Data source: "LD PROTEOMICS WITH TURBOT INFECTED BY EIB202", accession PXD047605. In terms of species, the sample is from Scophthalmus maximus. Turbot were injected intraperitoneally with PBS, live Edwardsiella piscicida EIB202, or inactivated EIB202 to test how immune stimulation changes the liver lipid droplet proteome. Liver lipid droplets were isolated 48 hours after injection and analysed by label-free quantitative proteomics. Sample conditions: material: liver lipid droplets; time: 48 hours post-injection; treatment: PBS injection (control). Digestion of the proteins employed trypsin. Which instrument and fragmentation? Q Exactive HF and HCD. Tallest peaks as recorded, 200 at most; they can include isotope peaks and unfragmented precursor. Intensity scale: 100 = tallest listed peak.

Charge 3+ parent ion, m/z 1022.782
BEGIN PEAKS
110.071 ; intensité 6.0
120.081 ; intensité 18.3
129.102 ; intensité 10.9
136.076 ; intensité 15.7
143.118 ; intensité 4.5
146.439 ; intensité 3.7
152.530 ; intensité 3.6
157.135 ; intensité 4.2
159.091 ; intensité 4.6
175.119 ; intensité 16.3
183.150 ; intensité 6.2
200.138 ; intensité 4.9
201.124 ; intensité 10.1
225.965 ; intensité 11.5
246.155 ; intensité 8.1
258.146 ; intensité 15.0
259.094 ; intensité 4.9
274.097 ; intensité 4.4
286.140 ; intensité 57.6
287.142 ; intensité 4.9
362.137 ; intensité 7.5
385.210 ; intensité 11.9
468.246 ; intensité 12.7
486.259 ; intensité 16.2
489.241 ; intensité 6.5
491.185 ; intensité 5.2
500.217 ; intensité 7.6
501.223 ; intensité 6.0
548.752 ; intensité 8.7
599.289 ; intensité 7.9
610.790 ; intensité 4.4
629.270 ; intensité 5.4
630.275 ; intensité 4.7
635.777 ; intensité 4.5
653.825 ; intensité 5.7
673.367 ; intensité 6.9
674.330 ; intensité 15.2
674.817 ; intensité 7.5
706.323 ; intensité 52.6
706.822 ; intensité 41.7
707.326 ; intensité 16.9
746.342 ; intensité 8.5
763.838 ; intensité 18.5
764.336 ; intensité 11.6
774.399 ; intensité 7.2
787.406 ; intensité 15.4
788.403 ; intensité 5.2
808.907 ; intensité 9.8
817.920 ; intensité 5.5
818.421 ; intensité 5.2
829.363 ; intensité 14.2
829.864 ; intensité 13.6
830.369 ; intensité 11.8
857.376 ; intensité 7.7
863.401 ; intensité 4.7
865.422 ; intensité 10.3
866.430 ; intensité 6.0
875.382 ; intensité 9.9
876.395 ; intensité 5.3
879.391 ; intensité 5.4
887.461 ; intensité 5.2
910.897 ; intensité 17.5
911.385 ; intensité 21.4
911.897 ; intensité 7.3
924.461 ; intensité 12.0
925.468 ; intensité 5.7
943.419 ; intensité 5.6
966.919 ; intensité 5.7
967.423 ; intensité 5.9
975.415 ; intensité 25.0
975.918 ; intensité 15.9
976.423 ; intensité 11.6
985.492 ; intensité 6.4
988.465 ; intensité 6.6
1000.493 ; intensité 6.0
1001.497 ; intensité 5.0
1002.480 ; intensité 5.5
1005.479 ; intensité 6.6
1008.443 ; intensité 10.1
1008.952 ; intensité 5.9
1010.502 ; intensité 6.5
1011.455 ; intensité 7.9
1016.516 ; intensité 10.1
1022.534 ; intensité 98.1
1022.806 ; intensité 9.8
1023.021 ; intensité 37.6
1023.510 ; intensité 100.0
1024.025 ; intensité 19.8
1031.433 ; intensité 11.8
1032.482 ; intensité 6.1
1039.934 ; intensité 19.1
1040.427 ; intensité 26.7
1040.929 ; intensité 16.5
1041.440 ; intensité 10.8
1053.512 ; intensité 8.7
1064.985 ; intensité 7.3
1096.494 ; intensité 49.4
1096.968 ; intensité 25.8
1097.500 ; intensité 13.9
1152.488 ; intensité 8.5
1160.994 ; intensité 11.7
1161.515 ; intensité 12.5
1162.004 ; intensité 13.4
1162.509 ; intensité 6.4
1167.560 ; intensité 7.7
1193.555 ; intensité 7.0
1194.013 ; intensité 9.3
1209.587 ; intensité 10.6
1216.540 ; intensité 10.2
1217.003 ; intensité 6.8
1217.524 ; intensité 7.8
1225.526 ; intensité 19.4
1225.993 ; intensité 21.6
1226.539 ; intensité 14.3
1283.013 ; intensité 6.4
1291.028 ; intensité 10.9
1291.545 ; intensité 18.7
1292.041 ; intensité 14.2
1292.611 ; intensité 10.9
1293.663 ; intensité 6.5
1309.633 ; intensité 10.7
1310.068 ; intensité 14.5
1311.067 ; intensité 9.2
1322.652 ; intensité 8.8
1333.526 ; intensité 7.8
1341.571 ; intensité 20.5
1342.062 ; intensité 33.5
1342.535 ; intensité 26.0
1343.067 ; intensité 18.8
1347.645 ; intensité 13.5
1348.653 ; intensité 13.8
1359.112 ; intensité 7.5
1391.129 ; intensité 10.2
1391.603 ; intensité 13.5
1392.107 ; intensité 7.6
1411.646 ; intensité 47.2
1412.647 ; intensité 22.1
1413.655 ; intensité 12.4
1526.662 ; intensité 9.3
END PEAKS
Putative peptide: DGIVTMEELEEYMDPM[Oxidation]NEHNALNEAR
Confidence: 90%
PTMs: oxidation on M16; Monoisotopic mass: 3065.3053 Da; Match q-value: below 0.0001; Residues the ladder does not order: D1-I3, P15-M16, A21-L22, N23-E24
Assignments: 175.119 [y1], 246.155 [y2], 489.241 [y4], 673.367 [y6], 787.406 [y7], 924.461 [y8], 1053.512 [y9], 1167.560 [y10], 1411.646 [y12], 706.323 [y12 2+], 1526.662 [y13], 763.838 [y13 2+], 829.363 [y14 2+], 910.897 [y15 2+], 975.415 [y16 2+], 1039.934 [y17 2+], 1096.494 [y18 2+], 1160.994 [y19 2+], 1225.526 [y20 2+], 1291.028 [y21 2+], 1341.571 [y22 2+], 286.140 [b3], 385.210 [b4], 486.259 [b5], 746.342 [b7], 875.382 [b8], 988.465 [b9], 1347.645 [y12-CH4SO], 674.330 [y12-CH4SO 2+], 943.419 [y16-CH4SO 2+], 966.919 [y16-NH3 2+], 1031.433 [y17-NH3 2+], 1152.488 [y19-NH3 2+], 1217.003 [y20-NH3 2+], 468.246 [b5-H2O], 599.289 [b6-H2O], 857.376 [b8-H2O], 1391.603 [b12-H2O], 258.146 [a3], 201.124 [internal-VT], 259.094 [internal-EE], 362.137 [internal-TME], 491.185 [internal-TMEE], 501.223 [internal-EELE], 110.071 [Imm-H], 136.076 [Imm-Y], 287.142 [b3 isotope], 706.822 [y12 2+ isotope], 707.326 [y12 2+ 2nd isotope], 764.336 [y13 2+ isotope], 788.403 [y7 isotope], 829.864 [y14 2+ isotope], 830.369 [y14 2+ 2nd isotope], 925.468 [y8 isotope], 967.423 [y16-NH3 2+ isotope], 975.918 [y16 2+ isotope], 976.423 [y16 2+ 2nd isotope], 1342.062 [y22 2+ isotope], 1348.653 [y12-CH4SO isotope], 1412.647 [y12 isotope], 1413.655 [y12 2nd isotope]